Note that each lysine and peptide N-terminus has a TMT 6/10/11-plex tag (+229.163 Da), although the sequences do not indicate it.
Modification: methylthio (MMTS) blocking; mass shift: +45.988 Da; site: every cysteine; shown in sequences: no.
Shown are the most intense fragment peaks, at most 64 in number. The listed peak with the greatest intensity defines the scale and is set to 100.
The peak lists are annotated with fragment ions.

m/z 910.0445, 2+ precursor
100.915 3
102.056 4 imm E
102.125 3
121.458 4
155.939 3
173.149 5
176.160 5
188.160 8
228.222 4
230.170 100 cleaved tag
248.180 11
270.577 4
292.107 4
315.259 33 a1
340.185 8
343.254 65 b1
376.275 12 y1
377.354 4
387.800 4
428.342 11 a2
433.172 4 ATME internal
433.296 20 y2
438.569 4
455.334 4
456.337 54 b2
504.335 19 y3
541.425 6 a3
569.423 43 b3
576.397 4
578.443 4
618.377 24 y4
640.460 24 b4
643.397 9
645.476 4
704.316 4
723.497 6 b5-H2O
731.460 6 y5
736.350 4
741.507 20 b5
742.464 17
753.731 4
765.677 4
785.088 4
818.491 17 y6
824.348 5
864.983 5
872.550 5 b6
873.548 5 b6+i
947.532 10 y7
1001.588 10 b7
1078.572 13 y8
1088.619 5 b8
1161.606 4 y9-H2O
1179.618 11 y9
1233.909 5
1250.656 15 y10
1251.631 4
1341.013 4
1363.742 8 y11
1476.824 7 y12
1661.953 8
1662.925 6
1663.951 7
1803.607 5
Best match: LLLATMESLNAGK
Certainty: high
Elemental formula: C75[13C]8H145N17[15N]2O23S
Theoretical neutral mass: 1818.0691 Da
Mass error: +3.0 ppm
Share of listed intensity explained: 75%
Cleavages seen: 12 of 12
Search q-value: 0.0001

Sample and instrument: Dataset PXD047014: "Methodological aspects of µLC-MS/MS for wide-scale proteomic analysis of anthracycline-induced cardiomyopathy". Source species: Oryctolagus cuniculus. The sample: strain: New Zealand White; material: left ventricular myocardium; tmt channels: daunorubicin-treated and saline control, 3 animals each. The protease used was trypsin. Recorded with HCD fragmentation (instrument: Q Exactive).